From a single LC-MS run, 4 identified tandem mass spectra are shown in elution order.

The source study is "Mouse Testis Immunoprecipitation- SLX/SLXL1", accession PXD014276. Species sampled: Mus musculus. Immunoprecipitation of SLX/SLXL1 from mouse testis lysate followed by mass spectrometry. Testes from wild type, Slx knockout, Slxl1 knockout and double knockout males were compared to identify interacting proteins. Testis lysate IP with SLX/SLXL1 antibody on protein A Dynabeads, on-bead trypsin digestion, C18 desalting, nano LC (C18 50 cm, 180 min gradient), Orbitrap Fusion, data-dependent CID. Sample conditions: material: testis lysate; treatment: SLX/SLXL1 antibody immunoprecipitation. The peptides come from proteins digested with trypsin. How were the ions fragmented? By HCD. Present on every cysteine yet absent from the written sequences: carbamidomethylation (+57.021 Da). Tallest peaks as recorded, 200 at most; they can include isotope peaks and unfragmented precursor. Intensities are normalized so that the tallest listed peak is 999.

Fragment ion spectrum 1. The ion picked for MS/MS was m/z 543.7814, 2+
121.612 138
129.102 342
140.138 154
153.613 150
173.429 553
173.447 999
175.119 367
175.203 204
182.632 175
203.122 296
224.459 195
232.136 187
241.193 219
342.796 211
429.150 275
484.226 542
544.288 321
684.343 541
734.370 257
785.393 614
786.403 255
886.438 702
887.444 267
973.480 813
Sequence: ISTTSIHGDR [99%]
Error: +1.6 ppm
Explained intensity: 47%
Bonds covered: 6 of 9
Residues whose order the peaks leave open: S5-I6, H7-D9
Peak labels:
- y1, 175.119
- y4, 484.226
- y6, 684.343
- y7, 785.393
- y7 M+1, 786.403
- y8, 886.438
- y8 M+1, 887.444
- y9, 973.480

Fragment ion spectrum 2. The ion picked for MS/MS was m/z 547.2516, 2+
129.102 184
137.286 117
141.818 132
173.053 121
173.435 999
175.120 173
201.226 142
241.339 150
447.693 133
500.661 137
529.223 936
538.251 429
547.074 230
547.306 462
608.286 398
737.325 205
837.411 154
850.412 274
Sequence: QDLECATTR [99%]
Error: +1.5 ppm
Explained intensity: 28%
Bonds covered: 4 of 8
Residues whose order the peaks leave open: Q1-D2, C5-T8
Peak labels:
- y1, 175.120
- parent-H2O 2+, 538.251
- y5, 608.286
- y6, 737.325
- y7, 850.412

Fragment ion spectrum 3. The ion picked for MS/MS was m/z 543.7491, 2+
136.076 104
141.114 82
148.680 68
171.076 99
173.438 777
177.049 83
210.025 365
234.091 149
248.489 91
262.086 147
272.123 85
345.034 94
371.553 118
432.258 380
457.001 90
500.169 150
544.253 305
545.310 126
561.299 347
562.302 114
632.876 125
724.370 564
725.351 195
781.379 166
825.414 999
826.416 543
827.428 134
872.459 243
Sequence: TCTYESLGR [99%]
Error: +2.3 ppm
Explained intensity: 50%
Bonds covered: 4 of 8
Residues whose order the peaks leave open: T1-C2, S6-R9
Peak labels:
- imm(Y), 136.076
- a2, 234.091
- b2, 262.086
- y4, 432.258
- y5, 561.299
- y5 M+1, 562.302
- y6, 724.370
- y7, 825.414
- y7 M+1, 826.416

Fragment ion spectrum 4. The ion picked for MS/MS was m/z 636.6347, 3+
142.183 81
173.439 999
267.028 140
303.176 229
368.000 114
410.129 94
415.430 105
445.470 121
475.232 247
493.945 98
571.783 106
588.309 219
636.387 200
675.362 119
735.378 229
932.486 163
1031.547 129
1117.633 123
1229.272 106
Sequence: VGPHSTSYSEQFIGDQR [90%]
Error: +0.7 ppm
Explained intensity: 25%
Bonds covered: 4 of 16
Residues whose order the peaks leave open: V1-Q11, G14-D15, Q16-R17
Peak labels:
- y2, 303.176
- y4, 475.232
- y5, 588.309
- y6, 735.378